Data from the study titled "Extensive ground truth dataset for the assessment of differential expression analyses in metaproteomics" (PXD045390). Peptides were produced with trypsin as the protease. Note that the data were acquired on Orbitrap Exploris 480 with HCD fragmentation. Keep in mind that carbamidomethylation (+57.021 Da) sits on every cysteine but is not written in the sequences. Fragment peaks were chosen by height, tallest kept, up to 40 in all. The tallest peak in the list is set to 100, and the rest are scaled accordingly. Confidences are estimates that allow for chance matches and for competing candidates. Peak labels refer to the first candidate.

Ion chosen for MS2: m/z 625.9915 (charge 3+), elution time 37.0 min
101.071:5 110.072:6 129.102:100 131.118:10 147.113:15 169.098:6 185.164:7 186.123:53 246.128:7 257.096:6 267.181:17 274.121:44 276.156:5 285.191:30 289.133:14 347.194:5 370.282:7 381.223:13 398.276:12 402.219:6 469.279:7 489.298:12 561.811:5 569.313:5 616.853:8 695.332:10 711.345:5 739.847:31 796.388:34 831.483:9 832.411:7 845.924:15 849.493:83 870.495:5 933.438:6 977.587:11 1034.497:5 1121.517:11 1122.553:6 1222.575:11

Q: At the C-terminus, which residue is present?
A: The residue is lysine (K).

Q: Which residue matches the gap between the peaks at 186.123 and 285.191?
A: The spacing comes out at 99.068. That corresponds to valine (V), residue mass 99.068.

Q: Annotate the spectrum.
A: {"y1 +K": 147.113, "y2 +E": 276.156, "y3 +A": 347.194, "y6 +ANY": 695.332, "y7 +H": 832.411, "y8 +T": 933.438, "y9 +T": 1034.497, "y10 +S": 1121.517, "y11 +T": 1222.575, "y13++ +AQ": 711.345, "y14++ +G": 739.847, "y15++ +I": 796.388, "y16++ +V": 845.924, "b2 +GK": 186.123, "b3 +V": 285.191, "b4 +I": 398.276, "y1-H2O": 129.102, "b2-NH3": 169.098, "b3-H2O": 267.181, "a4": 370.282, "Q immonium": 101.071, "H immonium": 110.072}

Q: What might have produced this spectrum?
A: {"GKVIGAQTSTTHANYAEK": "99%"}